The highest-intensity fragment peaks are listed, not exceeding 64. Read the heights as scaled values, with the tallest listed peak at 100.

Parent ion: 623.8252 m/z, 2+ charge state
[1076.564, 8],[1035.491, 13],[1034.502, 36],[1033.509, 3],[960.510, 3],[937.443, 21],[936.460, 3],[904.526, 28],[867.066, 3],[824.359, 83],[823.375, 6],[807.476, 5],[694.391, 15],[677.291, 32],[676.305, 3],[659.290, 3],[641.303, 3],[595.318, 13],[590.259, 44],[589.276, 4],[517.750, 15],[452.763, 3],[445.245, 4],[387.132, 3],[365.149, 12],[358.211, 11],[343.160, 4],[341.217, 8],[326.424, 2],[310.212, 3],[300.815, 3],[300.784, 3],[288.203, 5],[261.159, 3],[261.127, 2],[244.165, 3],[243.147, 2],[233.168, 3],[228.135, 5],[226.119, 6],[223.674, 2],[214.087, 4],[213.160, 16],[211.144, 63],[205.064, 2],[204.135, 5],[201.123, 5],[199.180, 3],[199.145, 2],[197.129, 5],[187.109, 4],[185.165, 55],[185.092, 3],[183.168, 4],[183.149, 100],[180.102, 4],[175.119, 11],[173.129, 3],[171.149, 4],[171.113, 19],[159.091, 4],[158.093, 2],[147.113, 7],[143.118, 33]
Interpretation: VIPLFSPQ(deam)C(cam)GK
P(correct): 80%
Observed mass: 1245.636 Da
Annotated peaks: 183.149 = int IP-CO; 824.359 = y7+; 211.144 = int IP; 185.165 = a2+; 590.259 = y5+; 1034.502 = y9+; 677.291 = y6+; 937.443 = y8+; 213.160 = b2+; 517.750 = y9++; 358.211 = int PLF; 147.113 = y1+; 204.135 = y2+; 445.245 = int PLFS; 187.109 = y2-NH3+; 261.159 = int LF; 387.132 = int PQ(deam)C(cam); 185.092 = int SP; 310.212 = b3+

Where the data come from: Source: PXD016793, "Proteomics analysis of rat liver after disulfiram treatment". Sample organism: Rattus norvegicus. Conditions of this sample: strain: Sprague-Dawley; material: liver; treatment: disulfiram; dose: 100 mg/kg body weight; medium: standard diet; time: 12 weeks. Protease used: trypsin. Instrument: Q Exactive; fragmentation: HCD.